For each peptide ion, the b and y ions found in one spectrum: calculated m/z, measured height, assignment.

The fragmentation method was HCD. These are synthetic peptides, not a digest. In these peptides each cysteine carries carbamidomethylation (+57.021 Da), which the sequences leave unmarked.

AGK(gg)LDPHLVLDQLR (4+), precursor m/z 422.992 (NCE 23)
129.066 30 b2+
144.605 30 y2++
175.119 140 y1+
208.634 80 y3++
288.203 549 y2+
300.161 160 b5++
322.690 30 y5++
349.198 40 b9+++
371.204 150 b3+
416.262 370 y3+
417.217 100 b7++
473.759 370 b8++
484.288 80 b4+
523.293 999 b9++
531.289 290 y4+
545.822 150 y9++
579.835 260 b10++
599.315 400 b5+
603.336 40 y10++
637.349 200 b11++
644.373 60 y5+
1045.579 40 b9+

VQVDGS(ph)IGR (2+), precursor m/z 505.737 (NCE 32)
175.119 260 y1+
228.134 999 b2+
232.140 210 y2+
327.203 50 b3+
345.224 150 y3+
569.244 70 y5+
684.271 240 y6+
783.340 390 y7+

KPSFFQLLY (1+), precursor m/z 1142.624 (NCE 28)
226.155 50 b2+
313.187 20 b3+
460.255 100 b4+
607.324 200 b5+
735.382 320 b6+
830.445 70 y6+
848.466 719 b7+
917.477 20 y7+
961.551 999 b8+
1014.529 70 y8+

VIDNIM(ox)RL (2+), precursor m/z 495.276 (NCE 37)
132.102 200 y1+
213.160 300 b2+
288.203 166 y2+
328.187 67 b3+
435.238 300 y3+
548.323 166 y4+
662.365 333 y5+
777.392 999 y6+
890.476 200 y7+

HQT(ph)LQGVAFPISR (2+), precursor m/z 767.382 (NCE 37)
175.119 200 y1+
262.151 90 y2+
266.125 999 b2+
375.235 20 y3+
447.139 70 b3+
472.288 470 y4+
560.223 20 b4+
619.356 200 y5+
688.281 50 b5+
690.393 370 y6+
745.303 30 b6+
789.462 130 y7+
844.371 20 b7+
846.483 709 y8+
915.408 40 b8+
974.542 579 y9+
1062.477 20 b9+
1087.626 709 y10+

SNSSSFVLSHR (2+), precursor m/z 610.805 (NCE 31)
175.119 270 y1+
202.082 809 b2+
289.114 230 b3+
306.185 30 y5++
312.178 200 y2+
376.146 30 b4+
379.719 50 y6++
399.210 629 y3+
423.235 80 y7++
463.178 20 b5+
466.751 90 y8++
510.267 280 y9++
512.294 949 y4+
567.289 60 y10++
611.362 719 y5+
709.315 20 b7+
758.431 999 y6+
845.463 849 y7+
932.495 609 y8+
1019.527 709 y9+
1046.490 20 b10+

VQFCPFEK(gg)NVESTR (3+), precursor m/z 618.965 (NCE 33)
175.119 100 y1+
228.134 599 b2+
363.199 250 y3+
375.203 60 b3+
474.249 100 y7++
492.241 569 y4+
535.233 60 b4+
591.310 260 y5+
612.304 110 y9++
660.831 999 y10++
705.353 480 y6+
740.846 210 y11++
947.490 280 y7+
1076.533 290 y8+
1223.601 140 y9+
1320.654 559 y10+

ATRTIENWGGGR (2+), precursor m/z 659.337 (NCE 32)
173.092 236 b2+
175.119 389 y1+
232.140 69 y2+
289.162 69 y3+
329.193 361 b3+
346.183 375 y4+
430.241 111 b4+
532.263 319 y5+
543.325 139 b5+
572.281 42 b11++
573.294 250 y10++
623.818 125 y11++
646.306 958 y6+
672.367 624 b6+
775.348 624 y7+
786.410 430 b7+
888.432 541 y8+
972.490 375 b8+
989.480 999 y9+
1029.511 236 b9+
1086.533 166 b10+
1143.554 416 b11+

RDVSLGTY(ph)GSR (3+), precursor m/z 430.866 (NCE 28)
175.119 160 y1+
262.151 70 y2+
272.135 120 b2+
319.172 390 y3+
332.129 250 y5++
360.639 140 y6++
371.204 220 b3+
458.236 999 b4+
562.202 549 y4+
571.320 450 b5+
628.341 260 b6+
663.250 220 y5+
720.271 400 y6+
833.355 10 y7+

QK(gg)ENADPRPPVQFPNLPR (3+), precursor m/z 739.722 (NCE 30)
582.830 30 y10++
596.352 20 y5+
709.407 999 y12++
800.353 20 b6+
802.439 10 y14++
859.460 40 y15++
923.982 60 y16++
1164.652 40 y10+

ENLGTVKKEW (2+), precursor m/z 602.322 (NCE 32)
205.097 382 y1+
244.093 999 b2+
357.177 185 b3+
395.727 62 y6++
424.237 111 y7++
462.235 456 y3+
480.779 358 y8++
500.277 234 b9++
537.801 173 y9++
590.330 555 y4+
689.398 247 y5+
790.446 271 y6+
847.467 925 y7+
870.504 160 b8+
960.551 419 y8+
999.547 247 b9+

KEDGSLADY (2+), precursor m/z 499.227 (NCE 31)
182.081 999 y1+
258.145 50 b2+
297.108 539 y2+
368.145 30 y3+
373.172 110 b3+
430.193 30 b4+
517.225 150 b5+
630.309 430 b6+
701.346 380 b7+
816.373 699 b8+